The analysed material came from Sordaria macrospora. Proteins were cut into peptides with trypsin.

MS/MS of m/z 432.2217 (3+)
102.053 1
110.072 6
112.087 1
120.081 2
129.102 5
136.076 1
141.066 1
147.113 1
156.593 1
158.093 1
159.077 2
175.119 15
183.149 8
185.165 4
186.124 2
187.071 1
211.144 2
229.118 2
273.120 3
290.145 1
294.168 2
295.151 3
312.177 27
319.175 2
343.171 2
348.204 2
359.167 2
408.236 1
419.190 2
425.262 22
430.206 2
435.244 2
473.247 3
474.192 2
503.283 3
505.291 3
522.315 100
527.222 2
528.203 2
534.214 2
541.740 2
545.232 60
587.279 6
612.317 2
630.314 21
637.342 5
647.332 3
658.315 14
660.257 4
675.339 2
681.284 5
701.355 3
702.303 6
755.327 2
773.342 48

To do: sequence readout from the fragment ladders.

The uncharged mass of the precursor at m/z 432.2217 (3+) is 1293.643 Da.

y series, read from the C-terminus, starting from water plus a proton (19.018):
y1 175.119: +156.101 = R
y2 312.177: +137.058 = H
y3 425.262: +113.085 = L/I
y4 522.315: +97.053 = P
y5 637.342: +115.027 = D
Subtract the last y ion from the whole peptide (MH+): 657.31 = a gap that this step does not resolve

With a proton (1.007) as the starting point, the b ladder from the N-terminus reads:
b? 187.071: +186.064 = a gap that may be W, or A + D, or E + G (this step gives no order)
b? 343.171: +156.100 = R
b? 430.206: +87.035 = S
b? 545.232: +115.026 = D
b? 658.315: +113.083 = L/I
b? 773.342: +115.027 = D

Putting the steps together: [186.064 Da]RSDLDPLHR. This is not a full sequence. I and L are not distinguished.

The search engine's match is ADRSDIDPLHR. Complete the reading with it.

The gap of 186.064 is AD, calculated 186.064.
The peptide's calculated mass is 1293.643 Da.

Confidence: 99%
Peaks accounted for:
- y1, 175.12
- y2, 312.18
- y2 2+, 156.59
- y3, 425.26
- y4, 522.32
- y5, 637.34
- y5 2+, 319.18
- b2, 187.07
- b3, 343.17
- b4, 430.21
- b5, 545.23
- b5 2+, 273.12
- b6, 658.32
- b7, 773.34
- y1-NH3, 158.09
- y2-H2O, 294.17
- y2-NH3, 295.15
- y3-NH3, 408.24
- y4-NH3, 505.29
- b5-H2O, 527.22
- b5-NH3, 528.20
- b7-H2O, 755.33
- a2, 159.08
- int(PL-CO), 183.15
- int(PL), 211.14
- int(DI), 229.12
- int(PLH), 348.20
- int(DRS), 359.17
- int(DRSD), 474.19
- immonium H, 110.07
- immonium R-NH3, 112.09